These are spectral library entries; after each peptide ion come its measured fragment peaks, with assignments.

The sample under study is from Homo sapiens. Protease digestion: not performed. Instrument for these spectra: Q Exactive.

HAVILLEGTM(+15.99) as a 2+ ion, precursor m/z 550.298
1017.569;11.3
984.451;4.0
934.537;6.1 "b9"
916.529;9.3 "b9-18"
889.445;5.6
833.487;15.7 "b8"
776.468;26.7 "b7"
748.469;3.8 "a7"
724.176;7.8
720.409;4.3
706.166;10.0
704.156;6.1
677.401;3.8
663.382;12.0
647.423;41.3 "b6"
619.431;6.1 "a6"
604.238;3.8
566.253;3.6 "y5"
548.356;3.9
548.244;5.5 "y5-18"
541.288;6.5 "parent-18^2+"
534.340;60.1 "b5"
532.274;5.0
506.345;10.9 "a5"
489.317;3.0
453.165;3.6 "y4"
435.271;6.8
435.154;10.0 "y4-18"
427.158;2.9
421.256;36.5 "b4"
417.143;12.3
403.220;4.2
397.281;4.1 "AVIL internal"
397.064;4.2
393.260;4.7 "a4"
376.191;9.1
353.145;5.0
331.164;3.7
328.114;7.0
324.121;11.3 "y3"
323.136;4.2
308.172;29.8 "b3"
306.112;31.6 "y3-18"
290.161;13.7 "b3-18"
284.197;3.2 "AVI internal"
267.101;25.0 "y2"
266.125;5.5
249.090;7.5 "y2-18"
243.134;3.4 "LE internal"
242.113;6.5
239.095;5.5
217.134;3.6
211.144;4.4
209.104;32.9 "b2"
185.092;5.9
183.149;4.1
182.081;5.0
181.109;6.4 "a2"
166.053;100.0 "y1"
149.027;6.7
138.055;3.4
136.076;9.7
129.102;4.2
120.078;12.1
Confidence: 99%

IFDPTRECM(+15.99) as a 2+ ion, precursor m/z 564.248
1173.532;5.0
1077.499;3.9
1062.534;9.4
1014.394;16.8 "y8"
1013.501;6.7
1012.488;5.3
979.506;3.0
950.394;6.3
946.374;3.2
916.427;7.4
915.439;8.1
881.411;2.8
867.332;55.4 "y7"
866.318;2.5
849.326;4.0 "y7-18"
842.503;2.4
803.339;23.4 "y7-64"
801.376;4.2
786.304;2.5
752.306;100.0 "y6"
750.290;3.9
734.287;9.1
699.360;2.4
688.307;34.0 "y6-64"
686.293;3.3
684.387;2.4
655.254;3.7 "y5"
625.286;2.6
591.250;2.2 "y5-64"
586.269;2.6
568.258;3.5
556.263;9.5
546.276;2.7
538.256;2.3
536.285;2.3
507.247;11.0
506.751;5.8
493.824;3.9
457.229;7.8
455.216;2.9
443.176;3.8
427.220;3.7
425.165;2.9 "y7-18^2+"
376.188;5.8 "b3"
358.159;6.5
342.132;4.0
329.102;4.6
314.134;3.3 "DPT internal"
296.125;2.7 "DPT-18 internal"
283.129;3.3
263.103;3.9 "FD internal"
261.159;7.6 "b2"
233.165;38.1 "a2"
221.128;2.4
213.087;2.7 "DP internal"
211.144;5.3
185.092;2.5 "DP-28 internal"
183.149;8.9
182.081;8.9
166.087;2.4
166.053;2.5 "y1"
136.076;17.0
129.102;10.6
120.077;24.6
Confidence: 98%

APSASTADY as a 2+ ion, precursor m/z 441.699
881.559;100.0
862.520;18.5
701.300;29.0 "b8"
630.273;18.8
617.282;15.0
585.374;33.2
520.253;32.9
505.388;14.9
497.236;26.9 "b6-18"
495.228;18.7
492.576;12.8
492.511;56.0
423.271;63.9
423.205;28.1
410.166;13.7
405.262;21.8
384.738;25.2
363.437;13.6
335.227;14.2
327.171;23.7 "b4"
320.171;13.1
306.174;17.7
297.107;26.9 "y2"
286.189;9.7
284.683;25.2
270.638;12.1
256.130;27.8 "b3"
251.103;18.9
238.118;18.2 "b3-18"
235.120;23.9
223.169;10.9
219.150;22.5
216.124;15.0
212.104;13.0
202.108;16.7
184.170;22.6
182.081;94.8 "y1"
177.088;25.4
169.097;12.6 "b2"
165.055;73.8
147.044;8.1
141.103;15.1 "a2"
136.076;99.9 "imm. Y"
132.101;12.0
129.444;7.9
129.102;24.7
128.071;23.5
123.137;11.8
123.129;20.9
123.045;8.6
120.079;60.3
Confidence: 99%

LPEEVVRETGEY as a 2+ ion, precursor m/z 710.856
1307.612;100.0 "y11"
1239.605;10.6 "b11"
1210.563;88.0 "y10"
1193.521;13.0 "y10-17"
1126.536;15.2
1081.515;82.9 "y9"
1041.048;9.7
1035.558;9.5 "b9-18"
952.475;41.4 "y8"
862.708;10.1
853.400;26.3 "y7"
771.398;10.4
754.334;13.0 "y6"
693.354;42.9
645.305;8.0 "y11-18^2+"
624.713;7.2
563.772;18.2
492.800;28.2
455.211;9.5 "PEEV internal"
427.222;8.7
397.205;5.3
356.144;13.3 "PEE internal"
353.180;9.4
312.046;6.8
297.153;5.7
293.112;8.0 "y2-18"
288.118;5.5 "ETG internal"
279.143;7.8
261.134;8.3
253.117;6.3
227.103;15.3 "PE internal"
217.136;8.4
213.087;4.9
211.144;11.6 "b2"
205.108;12.4
204.087;6.2
201.935;5.2
199.108;14.7 "PE-28 internal"
187.096;6.4
183.149;11.4 "a2"
182.081;17.2 "y1"
165.055;5.5
152.057;17.3
149.081;8.3
136.075;17.5 "imm. Y"
136.062;12.3
131.071;11.7
129.102;8.9
129.054;6.1
126.055;5.5
123.199;7.9
120.081;12.3
Confidence: 99%